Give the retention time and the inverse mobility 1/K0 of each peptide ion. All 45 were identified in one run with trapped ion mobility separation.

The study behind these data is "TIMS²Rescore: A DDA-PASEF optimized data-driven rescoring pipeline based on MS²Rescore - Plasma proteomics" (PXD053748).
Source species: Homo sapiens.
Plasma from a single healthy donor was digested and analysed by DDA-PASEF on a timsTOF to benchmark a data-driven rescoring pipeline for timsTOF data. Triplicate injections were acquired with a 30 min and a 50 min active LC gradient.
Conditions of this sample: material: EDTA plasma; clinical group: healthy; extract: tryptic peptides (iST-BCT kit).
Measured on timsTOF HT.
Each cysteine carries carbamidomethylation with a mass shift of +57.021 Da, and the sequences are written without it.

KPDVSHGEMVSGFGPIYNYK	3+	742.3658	23.9	0.898
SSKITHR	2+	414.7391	0.9	0.756
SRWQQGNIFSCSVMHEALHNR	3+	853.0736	23.7	1.036
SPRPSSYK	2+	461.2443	7.4	0.805
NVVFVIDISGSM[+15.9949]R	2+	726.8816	30.4	0.975
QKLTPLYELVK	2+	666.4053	25.9	0.984
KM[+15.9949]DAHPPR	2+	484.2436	3.7	0.786
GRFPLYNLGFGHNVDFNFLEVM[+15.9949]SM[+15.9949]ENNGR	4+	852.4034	31.7	0.934
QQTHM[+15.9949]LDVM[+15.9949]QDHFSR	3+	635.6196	14.7	0.880
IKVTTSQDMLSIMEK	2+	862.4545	26.3	1.121
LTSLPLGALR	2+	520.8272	27.7	0.829
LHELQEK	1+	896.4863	9.1	1.167
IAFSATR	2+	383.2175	16.3	0.738
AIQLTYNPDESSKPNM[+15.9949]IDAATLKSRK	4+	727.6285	20.4	0.975
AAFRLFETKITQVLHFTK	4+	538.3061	31.0	0.790
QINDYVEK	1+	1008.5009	14.6	1.244
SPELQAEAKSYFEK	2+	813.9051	19.4	1.073
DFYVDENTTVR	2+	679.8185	21.2	0.938
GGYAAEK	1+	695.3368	6.7	1.062
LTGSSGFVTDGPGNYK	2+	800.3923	20.2	0.996
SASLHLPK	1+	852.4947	15.7	1.177
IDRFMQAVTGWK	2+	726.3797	26.0	0.996
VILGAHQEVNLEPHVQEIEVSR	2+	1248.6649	24.5	1.267
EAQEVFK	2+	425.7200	13.6	0.761
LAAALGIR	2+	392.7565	20.8	0.741
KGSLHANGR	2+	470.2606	1.8	0.787
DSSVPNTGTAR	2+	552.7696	10.5	0.821
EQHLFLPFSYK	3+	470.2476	28.8	0.739
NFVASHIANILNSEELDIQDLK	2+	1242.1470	31.8	1.266
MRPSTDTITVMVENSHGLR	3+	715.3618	24.0	0.984
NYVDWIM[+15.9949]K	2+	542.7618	24.2	0.840
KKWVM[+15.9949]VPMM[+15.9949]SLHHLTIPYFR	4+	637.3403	27.8	0.925
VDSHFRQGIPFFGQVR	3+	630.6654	26.8	0.859
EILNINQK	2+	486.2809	19.1	0.816
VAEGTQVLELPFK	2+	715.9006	30.3	0.987
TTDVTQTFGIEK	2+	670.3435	22.0	0.949
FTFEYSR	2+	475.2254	21.7	0.811
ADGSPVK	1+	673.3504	7.4	1.034
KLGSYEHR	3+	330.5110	7.7	0.673
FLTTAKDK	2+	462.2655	11.2	0.812
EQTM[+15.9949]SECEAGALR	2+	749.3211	12.9	0.966
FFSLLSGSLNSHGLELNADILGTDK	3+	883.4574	32.4	1.008
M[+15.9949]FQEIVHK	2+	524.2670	14.6	0.835
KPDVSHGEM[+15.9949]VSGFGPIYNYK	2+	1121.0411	21.8	1.212
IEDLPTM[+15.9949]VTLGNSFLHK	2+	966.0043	28.5	1.192